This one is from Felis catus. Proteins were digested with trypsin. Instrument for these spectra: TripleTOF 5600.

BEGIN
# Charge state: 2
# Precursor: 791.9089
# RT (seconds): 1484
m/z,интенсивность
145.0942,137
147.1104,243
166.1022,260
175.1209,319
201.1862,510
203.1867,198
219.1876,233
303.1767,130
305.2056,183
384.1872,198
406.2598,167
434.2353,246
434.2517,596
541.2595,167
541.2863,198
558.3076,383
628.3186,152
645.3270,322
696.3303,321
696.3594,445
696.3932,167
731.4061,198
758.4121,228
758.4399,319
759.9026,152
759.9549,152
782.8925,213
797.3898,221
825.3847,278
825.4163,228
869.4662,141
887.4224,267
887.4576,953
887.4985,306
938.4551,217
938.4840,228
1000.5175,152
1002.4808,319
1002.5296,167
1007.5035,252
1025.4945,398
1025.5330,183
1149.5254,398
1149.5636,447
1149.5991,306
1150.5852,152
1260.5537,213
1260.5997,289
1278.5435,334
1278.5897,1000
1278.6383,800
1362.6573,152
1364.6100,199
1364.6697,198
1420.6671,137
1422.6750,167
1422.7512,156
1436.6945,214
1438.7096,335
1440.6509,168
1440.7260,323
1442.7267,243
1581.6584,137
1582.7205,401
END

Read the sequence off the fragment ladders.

The precursor ion at m/z 791.9089 carries charge 2+, so its neutral mass is 1581.803 Da.

For the y series, read from the C-terminus and start from water plus a proton (19.018):
y1 175.1209: +156.1031 = R
y2 303.1767: +128.0558 = Q
y? 558.3076: +255.1309 = an unassigned stretch
y? 645.3270: +87.0194 = S
y? 758.4121: +113.0851 = L/I
y? 887.4576: +129.0455 = E
y? 1002.4808: +115.0232 = D
y? 1149.5636: +147.0828 = F
Beyond the last y ion, up to the whole peptide (MH+): 433.25 = E with the terminal +304.21

Starting from a proton (1.007), the b series reads from the N-terminus:
b1 434.2517: +433.2444 = E with the terminal +304.21
b3 696.3594: +262.1077 = maybe D + F; order not shown
b4 825.3847: +129.0253 = E
b5 938.4840: +113.0993 = L/I

Sequence with mass gaps: (itraq8)-EFDELS<gap 255.1309>QR. Mass does not tell L from I, so L stands for either.

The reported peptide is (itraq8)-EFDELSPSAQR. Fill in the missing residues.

PSA accounts for the 255.1309 gap (calc. 255.122).
Its calculated mass is 1581.794 Da, and the precursor gives 1581.803.

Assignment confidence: 99%
Peak assignments:
* 175.1209 = y1
* 303.1767 = y2
* 558.3076 = y5
* 645.3270 = y6
* 758.4121 = y7
* 887.4576 = y8
* 1002.4808 = y9
* 1149.5636 = y10
* 434.2517 = b1
* 696.3594 = b3
* 825.3847 = b4
* 938.4840 = b5
* 1025.4945 = b6
* 1007.5035 = b6-H2O
* 406.2598 = a1
* 782.8925 = prec-H2O++
* 384.1872 = internal-PSAQ